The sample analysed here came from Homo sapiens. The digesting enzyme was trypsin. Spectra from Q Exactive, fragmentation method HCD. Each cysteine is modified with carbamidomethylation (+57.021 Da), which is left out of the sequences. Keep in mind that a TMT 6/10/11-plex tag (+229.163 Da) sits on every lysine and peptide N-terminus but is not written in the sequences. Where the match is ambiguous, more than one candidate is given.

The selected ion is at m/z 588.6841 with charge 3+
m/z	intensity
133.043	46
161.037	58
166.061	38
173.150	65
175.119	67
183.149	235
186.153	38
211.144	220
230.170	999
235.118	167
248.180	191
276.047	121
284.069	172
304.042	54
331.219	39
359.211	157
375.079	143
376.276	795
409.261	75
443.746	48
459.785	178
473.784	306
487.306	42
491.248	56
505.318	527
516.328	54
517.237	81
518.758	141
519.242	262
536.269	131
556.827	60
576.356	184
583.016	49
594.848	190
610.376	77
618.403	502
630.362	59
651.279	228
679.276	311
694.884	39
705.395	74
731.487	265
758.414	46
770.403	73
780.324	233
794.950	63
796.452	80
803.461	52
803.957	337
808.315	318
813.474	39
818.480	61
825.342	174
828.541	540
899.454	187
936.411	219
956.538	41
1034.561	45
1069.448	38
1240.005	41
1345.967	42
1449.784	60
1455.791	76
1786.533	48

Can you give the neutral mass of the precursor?
1763.030 Da. Working: subtract the proton mass 1.00728 from the m/z, then multiply by 3.

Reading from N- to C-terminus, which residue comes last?
Residue: lysine (K).

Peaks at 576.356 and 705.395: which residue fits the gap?
gap=129.039; residue=glutamate (E); residue mass=129.043

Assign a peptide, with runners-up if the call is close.
TKEELEAEK
Est. probability: 0.99
Competing matches: none found

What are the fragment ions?
cleaved tag at 230.170, y1 at 376.276, y2 at 505.318, b4++ at 473.784, b6++ at 594.848, y3 at 576.356, b3++ at 409.261, y4 at 705.395, y5 at 818.480, b7++ at 630.362, parent-NH3+++ at 583.016, y2-H2O at 487.306, b1 at 331.219, b8++ at 694.884

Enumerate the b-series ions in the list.
b1, b3, b4, b6, b7 and b8.

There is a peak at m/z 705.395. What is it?
The identity of the m/z 705.395 peak is y4: the last 4 residues (EAEK), charge 1+.